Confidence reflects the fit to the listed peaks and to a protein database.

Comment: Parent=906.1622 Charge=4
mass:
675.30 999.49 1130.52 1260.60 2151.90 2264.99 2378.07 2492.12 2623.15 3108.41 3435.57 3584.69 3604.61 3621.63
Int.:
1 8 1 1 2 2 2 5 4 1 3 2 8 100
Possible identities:
- ADAQQNKFNKDQQSAFYEILNMPNLNEEQR, carrying a potassium ion in place of a proton (+37.956 Da) at an undetermined site (possible)
Peak labels: 675.30 = y5 | 999.49 = y8 | 1130.52 = y9 | 3108.41 = y25 | 3435.57 = y28 | 1260.60 = b11 | 2151.90 = b18 | 2264.99 = b19 | 2378.07 = b20 | 2492.12 = b21 | 2623.15 = b22 | 3621.63 = prec

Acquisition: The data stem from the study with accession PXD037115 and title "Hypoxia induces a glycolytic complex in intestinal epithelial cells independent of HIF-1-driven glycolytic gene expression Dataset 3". This one is from Homo sapiens. The study asks how hypoxia promotes glycolysis beyond HIF-1-driven transcription of glycolytic enzymes. Rate-limiting glycolytic enzymes were immunoprecipitated from Caco-2 intestinal epithelial cells kept in normoxia or hypoxia (1% O2), and their interactomes were analysed by mass spectrometry. Conditions of this sample: strain: Caco-2; material: cells. Digest: trypsin. Instrument | Q Exactive. These are deconvoluted peaks, so an ion of higher charge, the precursor included, can appear at its 1+ m/z.